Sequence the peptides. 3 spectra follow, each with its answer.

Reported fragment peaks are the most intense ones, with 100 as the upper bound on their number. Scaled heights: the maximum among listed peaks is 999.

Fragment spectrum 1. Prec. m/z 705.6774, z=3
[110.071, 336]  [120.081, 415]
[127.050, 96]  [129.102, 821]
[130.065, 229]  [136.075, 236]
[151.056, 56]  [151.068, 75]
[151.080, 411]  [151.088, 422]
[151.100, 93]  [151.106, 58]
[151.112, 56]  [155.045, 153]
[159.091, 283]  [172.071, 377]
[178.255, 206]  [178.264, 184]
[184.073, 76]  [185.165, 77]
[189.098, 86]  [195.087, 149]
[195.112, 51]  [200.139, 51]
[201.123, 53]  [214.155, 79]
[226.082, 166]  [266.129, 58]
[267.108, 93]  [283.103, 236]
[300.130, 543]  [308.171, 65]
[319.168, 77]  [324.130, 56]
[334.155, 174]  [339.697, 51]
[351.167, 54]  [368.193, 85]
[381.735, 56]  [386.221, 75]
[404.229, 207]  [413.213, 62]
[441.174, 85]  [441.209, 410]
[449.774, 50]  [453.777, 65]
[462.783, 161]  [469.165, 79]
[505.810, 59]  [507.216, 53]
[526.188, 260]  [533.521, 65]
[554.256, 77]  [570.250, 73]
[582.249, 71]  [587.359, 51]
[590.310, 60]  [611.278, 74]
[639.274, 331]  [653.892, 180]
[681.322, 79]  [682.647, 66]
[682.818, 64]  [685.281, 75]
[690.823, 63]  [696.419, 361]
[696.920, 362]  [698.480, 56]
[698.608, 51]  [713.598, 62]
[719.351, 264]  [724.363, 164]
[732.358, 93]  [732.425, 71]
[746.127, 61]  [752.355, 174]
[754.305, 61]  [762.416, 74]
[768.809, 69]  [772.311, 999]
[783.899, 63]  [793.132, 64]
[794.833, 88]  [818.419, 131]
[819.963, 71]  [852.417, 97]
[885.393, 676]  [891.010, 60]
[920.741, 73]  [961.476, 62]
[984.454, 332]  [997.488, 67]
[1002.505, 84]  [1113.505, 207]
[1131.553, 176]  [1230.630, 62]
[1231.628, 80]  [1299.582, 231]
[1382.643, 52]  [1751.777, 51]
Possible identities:
1) GNQIGAKFWEVISDEHGID (very high, 99%)
Bonds covered: 11 of 18
Measured neutral mass: 2114.010 Da
Assigned peaks: imm. H (110.071), imm. F (120.081), b2-17 (155.045), imm. W (159.091), b2 (172.071), b3-17 (283.103), b3 (300.130), internal-HGI (308.171), internal-EHG (324.130), internal-GAKF (404.229), b4 (413.213), y4 (441.209), internal-SDEH (469.165), y5 (570.250), y6 (685.281), y7-18 (754.305), y7 (772.311), y8 (885.393), y9 (984.454), b9 (1002.505), y10 (1113.505), b10 (1131.553), b11 (1230.630), b11+i (1231.628), y11 (1299.582)

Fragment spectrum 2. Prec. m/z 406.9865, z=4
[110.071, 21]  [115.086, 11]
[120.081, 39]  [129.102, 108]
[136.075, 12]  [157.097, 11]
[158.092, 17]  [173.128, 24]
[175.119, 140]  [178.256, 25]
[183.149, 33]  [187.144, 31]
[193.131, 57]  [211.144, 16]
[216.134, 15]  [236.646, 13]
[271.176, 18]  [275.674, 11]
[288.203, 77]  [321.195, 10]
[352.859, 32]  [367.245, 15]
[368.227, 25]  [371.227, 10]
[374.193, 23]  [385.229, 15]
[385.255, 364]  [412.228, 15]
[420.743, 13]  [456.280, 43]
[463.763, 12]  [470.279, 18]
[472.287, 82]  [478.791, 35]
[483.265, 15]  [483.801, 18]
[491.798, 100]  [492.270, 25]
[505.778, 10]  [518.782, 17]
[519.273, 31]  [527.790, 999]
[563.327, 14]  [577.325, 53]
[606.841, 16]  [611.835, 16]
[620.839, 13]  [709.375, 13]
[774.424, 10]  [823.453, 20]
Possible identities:
1) AGTVRRQAVDVSPLR (very high, 99%)
Bonds covered: 8 of 14
Protein: Small ribosomal subunit protein uS7 (RPS5, P46782)
Organism: Homo sapiens
Measured neutral mass: 1623.917 Da
Assigned peaks: y1-17 (158.092), y1 (175.119), internal-PL-28 (183.149), y3(2+) (193.131), internal-PL (211.144), y4(2+) (236.646), y2-17 (271.176), y2 (288.203), b6(2+) (321.195), y3-18 (367.245), y3-17 (368.227), y3 (385.255), b8-17(2+) (412.228), b8(2+) (420.743), b9(2+) (470.279), y4 (472.287), b10-18(2+) (518.782), b10-17(2+) (519.273), b10(2+) (527.790), b11(2+) (577.325), b12-18(2+) (611.835), b12(2+) (620.839), b8-17 (823.453)

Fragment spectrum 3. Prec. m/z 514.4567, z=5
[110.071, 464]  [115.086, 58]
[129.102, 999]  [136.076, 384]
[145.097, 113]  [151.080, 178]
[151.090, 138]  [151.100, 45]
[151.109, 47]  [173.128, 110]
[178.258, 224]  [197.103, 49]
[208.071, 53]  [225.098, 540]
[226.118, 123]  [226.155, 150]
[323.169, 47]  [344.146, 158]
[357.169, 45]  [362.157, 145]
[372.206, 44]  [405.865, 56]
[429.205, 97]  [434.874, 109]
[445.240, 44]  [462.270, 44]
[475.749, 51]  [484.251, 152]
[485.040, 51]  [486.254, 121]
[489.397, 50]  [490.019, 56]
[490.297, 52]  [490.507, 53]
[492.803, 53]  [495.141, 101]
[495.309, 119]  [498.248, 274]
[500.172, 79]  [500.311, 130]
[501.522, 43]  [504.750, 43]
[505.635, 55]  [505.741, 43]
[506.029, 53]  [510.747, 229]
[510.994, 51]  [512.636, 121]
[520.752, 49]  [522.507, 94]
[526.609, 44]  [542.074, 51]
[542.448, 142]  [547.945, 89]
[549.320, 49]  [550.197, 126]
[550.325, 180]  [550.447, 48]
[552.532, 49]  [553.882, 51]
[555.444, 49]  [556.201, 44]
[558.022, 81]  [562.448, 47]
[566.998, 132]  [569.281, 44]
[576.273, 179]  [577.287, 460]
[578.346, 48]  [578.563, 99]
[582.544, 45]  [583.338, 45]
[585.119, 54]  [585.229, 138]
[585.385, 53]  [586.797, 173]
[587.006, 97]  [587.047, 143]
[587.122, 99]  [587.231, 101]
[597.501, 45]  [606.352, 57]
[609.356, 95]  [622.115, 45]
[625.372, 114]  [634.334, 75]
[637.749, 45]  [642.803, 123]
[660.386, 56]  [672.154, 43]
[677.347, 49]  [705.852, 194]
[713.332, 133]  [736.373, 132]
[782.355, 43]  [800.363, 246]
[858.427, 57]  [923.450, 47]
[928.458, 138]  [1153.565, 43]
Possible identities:
1) SHHPARTAHYGSLPQKSHGRTQD (very high, 99%)
Bonds covered: 12 of 22
Protein: Myelin basic protein (MBP, P02686)
Organism: Homo sapiens
Measured neutral mass: 2567.247 Da
Assigned peaks: imm. H (110.071), imm. Y (136.076), a2 (197.103), b2 (225.098), b3-18 (344.146), y6(2+) (357.169), b3 (362.157), b11(3+) (405.865), b12(3+) (434.874), b9(2+) (498.248), y5 (576.273), y10(2+) (577.287), b12-18(2+) (642.803), y12(2+) (677.347), y13(2+) (705.852), y6 (713.332), y20(3+) (736.373), y7-18 (782.355), y7 (800.363), b8 (858.427), y8 (928.458), y10 (1153.565)

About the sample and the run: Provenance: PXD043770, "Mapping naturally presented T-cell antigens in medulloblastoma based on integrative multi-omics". The sample was prepared from Homo sapiens. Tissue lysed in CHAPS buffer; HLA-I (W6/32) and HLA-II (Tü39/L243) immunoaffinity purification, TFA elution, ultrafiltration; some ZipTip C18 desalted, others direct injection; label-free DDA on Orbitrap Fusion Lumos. Measurement was carried out with no protease digestion. Instrument: Orbitrap Fusion Lumos, HCD.